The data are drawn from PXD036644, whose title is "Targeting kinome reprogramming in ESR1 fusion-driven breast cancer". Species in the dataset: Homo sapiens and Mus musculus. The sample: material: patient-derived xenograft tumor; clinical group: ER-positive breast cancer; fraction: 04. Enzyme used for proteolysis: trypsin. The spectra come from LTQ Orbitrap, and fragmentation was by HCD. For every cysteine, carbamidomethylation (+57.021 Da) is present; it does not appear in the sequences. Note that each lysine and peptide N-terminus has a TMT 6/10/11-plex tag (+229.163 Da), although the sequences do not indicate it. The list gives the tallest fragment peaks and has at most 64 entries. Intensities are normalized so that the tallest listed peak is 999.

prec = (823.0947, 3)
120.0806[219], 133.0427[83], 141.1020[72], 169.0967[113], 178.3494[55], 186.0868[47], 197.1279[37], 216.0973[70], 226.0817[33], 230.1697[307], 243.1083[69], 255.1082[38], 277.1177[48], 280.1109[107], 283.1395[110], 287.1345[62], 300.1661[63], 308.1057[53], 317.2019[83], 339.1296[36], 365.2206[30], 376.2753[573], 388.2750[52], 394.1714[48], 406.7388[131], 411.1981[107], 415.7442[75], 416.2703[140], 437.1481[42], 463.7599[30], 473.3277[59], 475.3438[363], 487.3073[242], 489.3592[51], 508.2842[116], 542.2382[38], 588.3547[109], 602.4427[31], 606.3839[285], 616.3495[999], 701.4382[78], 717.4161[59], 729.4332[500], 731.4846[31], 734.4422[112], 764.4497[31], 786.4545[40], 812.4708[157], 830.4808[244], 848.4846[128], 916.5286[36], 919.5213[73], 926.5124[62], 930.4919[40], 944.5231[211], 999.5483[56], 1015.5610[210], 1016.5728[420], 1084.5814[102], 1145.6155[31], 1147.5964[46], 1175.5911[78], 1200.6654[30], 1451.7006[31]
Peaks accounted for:
376.2753  y1+ +K
475.3438  y2+ +V
606.3839  y3+ +M
734.4422  y4+ +Q
848.4846  y5+ +N
919.5213  y6+ +A
1016.5728  y7+ +P
1145.6155  y8+ +E
317.2019  b1+ +S
416.2703  b2+ +V
487.3073  b3+ +A
616.3495  b4+ +E
729.4332  b5+ +I
830.4808  b6+ +T
944.5231  b7+ +N
1015.5610  b8+ +A
1175.5911  b9+ +C
1451.7006  b11+ +FE
717.4161  y4-NH3+
999.5483  y7-NH3+
812.4708  b6-H2O+
926.5124  b7-H2O+
388.2750  a2+
588.3547  a4+
701.4382  a5+
916.5286  a7+
1147.5964  a9+
141.1020  int(PA-CO)
169.0967  int(PA)
186.0868  int(NA)
216.0973  int(TN)
243.1083  int(NQ)
277.1177  int(FE)
280.1109  int(CF-CO)
283.1395  int(PAN)
287.1345  int(TNA)
308.1057  int(CF)
411.1981  int(PANQ)
437.1481  int(CFE)
542.2382  int(PANQM)
120.0806  imm F
133.0427  imm C(cam)
230.1697  tag ion
Potential peptides: {"SVAEITNACFEPANQMVK": "secure, 99%"}
Mods: only the fixed ones; Elemental formula: C101[13C]8H177N25[15N]2O33S2; Intensity explained: 86%; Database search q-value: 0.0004; Cleavage: one end was not made by the enzyme; Residues the ladder does not order: none